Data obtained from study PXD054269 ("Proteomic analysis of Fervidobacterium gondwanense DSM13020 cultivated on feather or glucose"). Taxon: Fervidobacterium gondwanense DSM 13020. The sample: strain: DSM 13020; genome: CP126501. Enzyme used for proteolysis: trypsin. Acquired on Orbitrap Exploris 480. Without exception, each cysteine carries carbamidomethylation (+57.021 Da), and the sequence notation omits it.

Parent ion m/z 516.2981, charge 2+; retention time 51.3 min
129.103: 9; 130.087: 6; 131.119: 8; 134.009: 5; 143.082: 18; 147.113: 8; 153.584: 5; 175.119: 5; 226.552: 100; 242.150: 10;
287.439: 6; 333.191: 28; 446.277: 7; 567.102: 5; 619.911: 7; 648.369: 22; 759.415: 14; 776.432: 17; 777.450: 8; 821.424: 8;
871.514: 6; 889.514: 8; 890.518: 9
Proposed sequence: AALQTTIWK, probability 99%
Mods: none
Theoretical neutral mass: 1030.5811 Da
Mass error: +0.5 ppm
Bond coverage: 6 of 8
Stretches of unproven order: none
Assignments:
129.103: 9 [y1-H2O]; 130.087: 6 [y1-NH3]; 131.119: 8 [none]; 134.009: 5 [none]; 143.082: 18 [b2]; 147.113: 8 [y1]; 153.584: 5 [none]; 175.119: 5 [none]; 226.552: 100 [none]; 242.150: 10 [int LQ];
287.439: 6 [none]; 333.191: 28 [y2]; 446.277: 7 [y3]; 567.102: 5 [none]; 619.911: 7 [none]; 648.369: 22 [y5]; 759.415: 14 [none]; 776.432: 17 [y6]; 777.450: 8 [none]; 821.424: 8 [none];
871.514: 6 [none]; 889.514: 8 [y7]; 890.518: 9 [none]